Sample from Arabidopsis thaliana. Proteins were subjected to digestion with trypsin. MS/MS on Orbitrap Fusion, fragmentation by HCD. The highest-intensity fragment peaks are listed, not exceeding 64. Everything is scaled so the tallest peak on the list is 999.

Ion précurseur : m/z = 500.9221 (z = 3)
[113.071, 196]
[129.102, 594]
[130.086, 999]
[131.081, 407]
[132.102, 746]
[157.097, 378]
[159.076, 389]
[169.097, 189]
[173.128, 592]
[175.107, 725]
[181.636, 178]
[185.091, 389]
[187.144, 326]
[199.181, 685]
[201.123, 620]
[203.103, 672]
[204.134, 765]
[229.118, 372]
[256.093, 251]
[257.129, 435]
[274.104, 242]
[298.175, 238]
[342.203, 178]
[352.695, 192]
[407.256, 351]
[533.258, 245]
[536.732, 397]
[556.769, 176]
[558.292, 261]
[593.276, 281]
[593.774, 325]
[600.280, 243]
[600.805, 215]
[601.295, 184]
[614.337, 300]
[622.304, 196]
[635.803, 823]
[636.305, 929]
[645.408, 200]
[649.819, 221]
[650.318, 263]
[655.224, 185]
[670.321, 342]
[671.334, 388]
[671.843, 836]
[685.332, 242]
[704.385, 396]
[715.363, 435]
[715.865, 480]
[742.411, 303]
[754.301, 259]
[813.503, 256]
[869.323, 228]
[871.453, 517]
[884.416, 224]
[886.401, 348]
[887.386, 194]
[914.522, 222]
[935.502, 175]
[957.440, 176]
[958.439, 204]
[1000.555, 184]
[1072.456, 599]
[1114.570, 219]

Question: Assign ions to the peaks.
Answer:
  131.081 a2
  132.102 y1
  159.076 b2
  256.093 b3-H2O
  274.104 b3
  342.203 y3-H2O
  614.337 y10^2+
  635.803 b11^2+
  636.305 b11^2+ isotope
  671.843 y11^2+
  685.332 b12^2+
  715.363 y12^2+
  715.865 y12^2+ isotope
  742.411 y6
  871.453 y7
  1114.570 y9

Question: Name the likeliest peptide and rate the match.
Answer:
1) ASDLDKEERPEVL (confidence 99%)